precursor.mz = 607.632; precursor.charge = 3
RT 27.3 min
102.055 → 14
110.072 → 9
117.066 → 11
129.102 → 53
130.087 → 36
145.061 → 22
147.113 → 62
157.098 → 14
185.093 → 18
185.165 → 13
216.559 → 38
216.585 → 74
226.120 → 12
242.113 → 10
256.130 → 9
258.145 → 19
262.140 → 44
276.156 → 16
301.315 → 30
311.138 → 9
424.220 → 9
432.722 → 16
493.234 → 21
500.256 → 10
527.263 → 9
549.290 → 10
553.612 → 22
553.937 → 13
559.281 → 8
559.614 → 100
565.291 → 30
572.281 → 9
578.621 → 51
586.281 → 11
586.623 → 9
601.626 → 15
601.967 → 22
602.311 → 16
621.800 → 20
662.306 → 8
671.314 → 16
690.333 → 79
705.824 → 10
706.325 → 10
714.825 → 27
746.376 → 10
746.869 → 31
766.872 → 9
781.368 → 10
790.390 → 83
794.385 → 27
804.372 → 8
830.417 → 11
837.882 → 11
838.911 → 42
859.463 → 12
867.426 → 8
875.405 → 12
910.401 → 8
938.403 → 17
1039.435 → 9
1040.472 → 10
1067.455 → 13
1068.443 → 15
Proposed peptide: SGPSLHREYGSTSSIDK
Confidence in the match: confident, 99%
Calculated mass: 1819.8701 Da
Explained intensity: 62%
Bonds covered: 12 of 16
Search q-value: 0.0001
Protein: Signal-induced proliferation-associated 1-like protein 1 (Sipa1l1, Q8C0T5)
Location: 198-214
Precursor neutral mass: 1819.874 Da
Stretches of unproven order: R7-E8, G10-S11, S13-I15
Fragment annotation:
102.055 → 14 Imm-E
110.072 → 9 Imm-H
117.066 → 11 a_2
129.102 → 53 y_1-H2O
130.087 → 36 y_1-NH3
145.061 → 22 b_2
147.113 → 62 y_1
157.098 → 14 int(PS-CO)
185.093 → 18 int(PS)
185.165 → 13 ?
216.559 → 38 ?
216.585 → 74 ?
226.120 → 12 ?
242.113 → 10 b_3
256.130 → 9 ?
258.145 → 19 ?
262.140 → 44 y_2
276.156 → 16 ?
301.315 → 30 ?
311.138 → 9 b_4-H2O
424.220 → 9 b_5-H2O
432.722 → 16 b_8^2+
493.234 → 21 ?
500.256 → 10 ?
527.263 → 9 y_14^3+
549.290 → 10 y_5
553.612 → 22 ?
553.937 → 13 ?
559.281 → 8 ?
559.614 → 100 y_15^3+
565.291 → 30 ?
572.281 → 9 ?
578.621 → 51 y_16^3+
586.281 → 11 b_11^2+
586.623 → 9 ?
601.626 → 15 precursor-H2O^3+
601.967 → 22 ?
602.311 → 16 ?
621.800 → 20 y_11^2+
662.306 → 8 ?
671.314 → 16 b_13-H2O^2+
690.333 → 79 y_12^2+
705.824 → 10 ?
706.325 → 10 ?
714.825 → 27 b_14-H2O^2+
746.376 → 10 ?
746.869 → 31 y_13^2+
766.872 → 9 ?
781.368 → 10 ?
790.390 → 83 y_14^2+
794.385 → 27 y_8
804.372 → 8 ?
830.417 → 11 y_15-NH3^2+
837.882 → 11 b_16^2+
838.911 → 42 y_15^2+
859.463 → 12 ?
867.426 → 8 y_16^2+
875.405 → 12 ?
910.401 → 8 ?
938.403 → 17 ?
1039.435 → 9 ?
1040.472 → 10 ?
1067.455 → 13 ?
1068.443 → 15 ?

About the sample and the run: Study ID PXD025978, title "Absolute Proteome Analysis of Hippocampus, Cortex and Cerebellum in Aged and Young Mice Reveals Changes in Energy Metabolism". The sample was prepared from Mus musculus. Peptides were generated by digestion with trypsin. Fragment spectra were generated by HCD and measured on Q Exactive HF.